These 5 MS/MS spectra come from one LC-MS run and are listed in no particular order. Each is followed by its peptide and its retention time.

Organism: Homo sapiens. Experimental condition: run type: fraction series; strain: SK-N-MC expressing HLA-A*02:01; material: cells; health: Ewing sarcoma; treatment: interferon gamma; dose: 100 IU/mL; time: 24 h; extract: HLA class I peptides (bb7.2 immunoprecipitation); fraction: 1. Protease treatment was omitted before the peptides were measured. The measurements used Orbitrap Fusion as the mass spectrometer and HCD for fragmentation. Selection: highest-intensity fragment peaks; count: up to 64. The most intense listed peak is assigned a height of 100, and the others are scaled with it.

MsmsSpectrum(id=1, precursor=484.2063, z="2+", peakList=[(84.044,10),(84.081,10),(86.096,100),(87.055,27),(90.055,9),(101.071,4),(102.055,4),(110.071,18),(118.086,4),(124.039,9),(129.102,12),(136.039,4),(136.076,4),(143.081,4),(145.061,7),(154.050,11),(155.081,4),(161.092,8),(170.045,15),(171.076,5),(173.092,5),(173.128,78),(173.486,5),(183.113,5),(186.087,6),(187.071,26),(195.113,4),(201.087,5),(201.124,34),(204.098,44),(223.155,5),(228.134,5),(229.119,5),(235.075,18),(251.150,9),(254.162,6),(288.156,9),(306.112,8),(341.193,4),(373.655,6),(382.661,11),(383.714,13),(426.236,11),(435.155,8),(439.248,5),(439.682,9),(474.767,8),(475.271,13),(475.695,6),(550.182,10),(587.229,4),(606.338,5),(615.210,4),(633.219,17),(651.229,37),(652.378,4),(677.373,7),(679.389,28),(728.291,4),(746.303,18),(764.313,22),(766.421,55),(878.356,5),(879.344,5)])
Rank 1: SM[+15.9949]AEDTINA [99%]
Fragment ions:
m/z 90.055: y1
m/z 204.098: y2
m/z 235.075: b2
m/z 306.112: b3
m/z 435.155: b4
m/z 550.182: b5
m/z 651.229: b6
m/z 764.313: b7
m/z 878.356: b8
m/z 186.087: y2-H2O
m/z 187.071: y2-NH3
m/z 171.076: b2-CH4SO
m/z 587.229: b6-CH4SO
m/z 633.219: b6-H2O
m/z 746.303: b7-H2O
m/z 475.695: precursor-NH3(2+)
m/z 84.044: imm E-H2O
m/z 86.096: imm L/I
m/z 87.055: imm N
m/z 102.055: imm E
RT (min): 33.4

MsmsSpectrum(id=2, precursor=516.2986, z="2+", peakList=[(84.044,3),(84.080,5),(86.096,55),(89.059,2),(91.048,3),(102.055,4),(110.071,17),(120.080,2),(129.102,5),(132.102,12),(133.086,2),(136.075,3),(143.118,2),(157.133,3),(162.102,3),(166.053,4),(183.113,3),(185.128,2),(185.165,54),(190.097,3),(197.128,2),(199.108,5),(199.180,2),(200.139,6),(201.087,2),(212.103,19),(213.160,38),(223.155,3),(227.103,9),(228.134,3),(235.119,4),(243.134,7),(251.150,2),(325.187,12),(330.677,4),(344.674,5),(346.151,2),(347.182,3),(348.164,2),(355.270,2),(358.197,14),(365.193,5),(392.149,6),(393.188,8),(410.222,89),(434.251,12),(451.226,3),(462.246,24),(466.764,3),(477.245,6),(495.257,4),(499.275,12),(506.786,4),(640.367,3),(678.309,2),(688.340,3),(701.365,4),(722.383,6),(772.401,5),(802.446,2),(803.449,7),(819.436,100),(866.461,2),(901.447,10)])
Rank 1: VLPNIHPEL [99%]
Fragment ions:
m/z 132.102: y1
m/z 358.197: y3
m/z 495.257: y4
m/z 722.383: y6
m/z 819.436: y7
m/z 410.222: y7(2+)
m/z 466.764: y8(2+)
m/z 213.160: b2
m/z 243.134: y2-H2O
m/z 477.245: y4-H2O
m/z 185.165: a2
m/z 199.108: int PE-CO
m/z 200.139: int NI-CO
m/z 212.103: int PN
m/z 223.155: int IH-CO
m/z 227.103: int PE
m/z 228.134: int NI
m/z 235.119: int HP
m/z 251.150: int IH
m/z 325.187: int LPN
m/z 365.193: int NIH
m/z 462.246: int PNIH
m/z 688.340: int PNIHPE
m/z 84.044: imm E-H2O
m/z 86.096: imm L/I
m/z 102.055: imm E
m/z 110.071: imm H
RT (min): 65.0

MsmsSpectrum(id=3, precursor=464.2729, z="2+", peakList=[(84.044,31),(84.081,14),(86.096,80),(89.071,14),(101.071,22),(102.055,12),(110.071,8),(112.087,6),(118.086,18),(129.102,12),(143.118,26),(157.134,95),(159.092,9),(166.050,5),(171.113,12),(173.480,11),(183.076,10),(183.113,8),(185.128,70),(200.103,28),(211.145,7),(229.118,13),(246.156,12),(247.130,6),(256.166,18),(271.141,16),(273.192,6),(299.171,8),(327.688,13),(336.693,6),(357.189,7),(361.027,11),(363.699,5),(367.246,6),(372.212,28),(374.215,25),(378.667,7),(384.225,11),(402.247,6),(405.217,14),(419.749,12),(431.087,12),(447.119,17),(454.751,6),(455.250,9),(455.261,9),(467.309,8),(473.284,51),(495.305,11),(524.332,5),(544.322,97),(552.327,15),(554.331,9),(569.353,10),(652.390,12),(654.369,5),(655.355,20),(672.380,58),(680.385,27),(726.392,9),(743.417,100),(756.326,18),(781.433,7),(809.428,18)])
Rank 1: ALAQAVQRA [99%]
Fragment ions:
m/z 246.156: y2
m/z 374.215: y3
m/z 473.284: y4
m/z 544.322: y5
m/z 672.380: y6
m/z 336.693: y6(2+)
m/z 743.417: y7
m/z 372.212: y7(2+)
m/z 185.128: b2
m/z 256.166: b3
m/z 384.225: b4
m/z 455.261: b5
m/z 554.331: b6
m/z 419.749: b8(2+)
m/z 357.189: y3-NH3
m/z 655.355: y6-NH3
m/z 726.392: y7-NH3
m/z 363.699: y7-NH3(2+)
m/z 157.134: a2
m/z 143.118: int AV-CO
m/z 171.113: int AV
m/z 200.103: int AQ
m/z 271.141: int AQA
m/z 299.171: int QAV
m/z 84.044: imm Q-NH3
m/z 86.096: imm L/I
m/z 101.071: imm Q
m/z 112.087: imm R-NH3
RT (min): 29.9

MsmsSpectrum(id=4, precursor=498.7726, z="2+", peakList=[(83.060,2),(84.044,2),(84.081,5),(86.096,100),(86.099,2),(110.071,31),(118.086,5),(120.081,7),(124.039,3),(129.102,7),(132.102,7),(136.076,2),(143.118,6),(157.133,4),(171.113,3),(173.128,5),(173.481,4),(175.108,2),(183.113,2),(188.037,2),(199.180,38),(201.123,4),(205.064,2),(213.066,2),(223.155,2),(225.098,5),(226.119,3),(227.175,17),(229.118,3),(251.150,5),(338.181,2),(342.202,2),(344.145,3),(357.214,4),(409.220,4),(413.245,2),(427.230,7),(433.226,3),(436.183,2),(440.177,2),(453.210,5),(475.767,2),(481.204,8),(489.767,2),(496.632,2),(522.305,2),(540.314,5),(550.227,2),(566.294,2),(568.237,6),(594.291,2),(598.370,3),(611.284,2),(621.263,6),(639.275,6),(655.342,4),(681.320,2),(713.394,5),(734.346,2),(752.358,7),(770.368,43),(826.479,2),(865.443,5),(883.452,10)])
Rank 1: LLDDLHSAI [99%]
Fragment ions:
m/z 132.102: y1
m/z 427.230: y4
m/z 540.314: y5
m/z 655.342: y6
m/z 770.368: y7
m/z 883.452: y8
m/z 227.175: b2
m/z 342.202: b3
m/z 865.443: b8
m/z 433.226: b8(2+)
m/z 409.220: y4-H2O
m/z 522.305: y5-H2O
m/z 752.358: y7-H2O
m/z 199.180: a2
m/z 489.767: precursor-H2O(2+)
m/z 201.123: int LD-CO
m/z 223.155: int LH-CO
m/z 225.098: int HS
m/z 229.118: int LD
m/z 251.150: int LH
m/z 338.181: int LHS
m/z 344.145: int LDD
m/z 453.210: int DLHS
m/z 481.204: int DDLH
m/z 86.096: imm L/I
m/z 110.071: imm H
RT (min): 67.8

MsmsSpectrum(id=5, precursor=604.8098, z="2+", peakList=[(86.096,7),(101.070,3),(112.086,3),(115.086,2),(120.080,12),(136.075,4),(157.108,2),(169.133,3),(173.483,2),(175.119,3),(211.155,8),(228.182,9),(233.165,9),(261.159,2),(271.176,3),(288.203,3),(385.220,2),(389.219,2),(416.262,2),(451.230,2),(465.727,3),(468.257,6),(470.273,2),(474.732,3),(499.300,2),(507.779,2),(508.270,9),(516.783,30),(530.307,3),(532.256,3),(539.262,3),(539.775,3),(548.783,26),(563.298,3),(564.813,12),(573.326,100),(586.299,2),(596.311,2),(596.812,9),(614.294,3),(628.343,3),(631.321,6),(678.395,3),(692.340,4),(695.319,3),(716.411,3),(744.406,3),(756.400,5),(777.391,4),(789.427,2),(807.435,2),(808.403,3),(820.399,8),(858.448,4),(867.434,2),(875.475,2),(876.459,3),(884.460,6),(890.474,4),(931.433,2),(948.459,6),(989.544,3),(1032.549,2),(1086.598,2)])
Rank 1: FLQQEM[+15.9949]QRL [99%]
Fragment ions:
m/z 288.203: y2
m/z 416.262: y3
m/z 563.298: y4
m/z 692.340: y5
m/z 820.399: y6
m/z 948.459: y7
m/z 474.732: y7(2+)
m/z 261.159: b2
m/z 389.219: b3
m/z 539.262: b8(2+)
m/z 271.176: y2-NH3
m/z 499.300: y4-CH4SO
m/z 628.343: y5-CH4SO
m/z 756.400: y6-CH4SO
m/z 884.460: y7-CH4SO
m/z 931.433: y7-NH3
m/z 465.727: y7-H2O(2+)
m/z 233.165: a2
m/z 86.096: imm L/I
m/z 101.070: imm Q
m/z 112.086: imm R-NH3
m/z 120.080: imm F
Likely co-fragmented peptide: RVM[+15.9949]EYINRL (2+), giving b4 532.256, y5 678.395, b5 695.319, y6 807.435, b6 808.403
RT (min): 45.0